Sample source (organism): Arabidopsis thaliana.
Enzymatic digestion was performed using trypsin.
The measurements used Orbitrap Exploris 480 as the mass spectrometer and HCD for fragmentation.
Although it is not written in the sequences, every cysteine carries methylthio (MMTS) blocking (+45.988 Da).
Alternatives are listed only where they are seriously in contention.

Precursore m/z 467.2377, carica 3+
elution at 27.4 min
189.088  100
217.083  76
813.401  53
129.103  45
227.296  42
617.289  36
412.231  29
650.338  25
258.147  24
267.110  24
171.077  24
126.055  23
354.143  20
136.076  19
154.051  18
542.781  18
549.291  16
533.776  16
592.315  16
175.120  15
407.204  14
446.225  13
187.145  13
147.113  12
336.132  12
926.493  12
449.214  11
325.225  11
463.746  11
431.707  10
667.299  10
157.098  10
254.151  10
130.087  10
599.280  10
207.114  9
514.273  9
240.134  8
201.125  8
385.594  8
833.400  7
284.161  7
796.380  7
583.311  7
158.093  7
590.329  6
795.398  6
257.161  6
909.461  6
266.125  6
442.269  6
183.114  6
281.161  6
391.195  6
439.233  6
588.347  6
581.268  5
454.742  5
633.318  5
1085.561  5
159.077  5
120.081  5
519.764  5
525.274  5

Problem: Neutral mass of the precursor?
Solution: 1398.691 Da, found by subtracting 1.00728 from the m/z and multiplying the difference by 3.

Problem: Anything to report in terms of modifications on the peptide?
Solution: No, none.

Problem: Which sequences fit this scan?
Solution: SEVGTIYTHHQK
Probability correct: 0.99
Not ruled out: n/a

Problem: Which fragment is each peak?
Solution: y1-H2O+ at 129.103, y1-NH3+ at 130.087, immonium Y at 136.076, y1+ at 147.113, int. VG at 157.098, int. GT at 159.077, a2+ at 189.088, b2+ at 217.083, y2-H2O+ at 257.161, y2-NH3+ at 258.147, int. HQ at 266.125, y6++ at 407.204, y3+ at 412.231, y7-H2O++ at 454.742, y7++ at 463.746, y8++ at 514.273, y9-H2O++ at 533.776, y9++ at 542.781, y4+ at 549.291, y10-H2O++ at 583.311, y10++ at 592.315, y5+ at 650.338, y6-H2O+ at 795.398, y6-NH3+ at 796.380, y6+ at 813.401, b8-H2O+ at 833.400, y7-NH3+ at 909.461, y7+ at 926.493

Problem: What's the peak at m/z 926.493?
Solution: What appears at m/z 926.493 is y7+, namely the last 7 residues (IYTHHQK), charge 1+.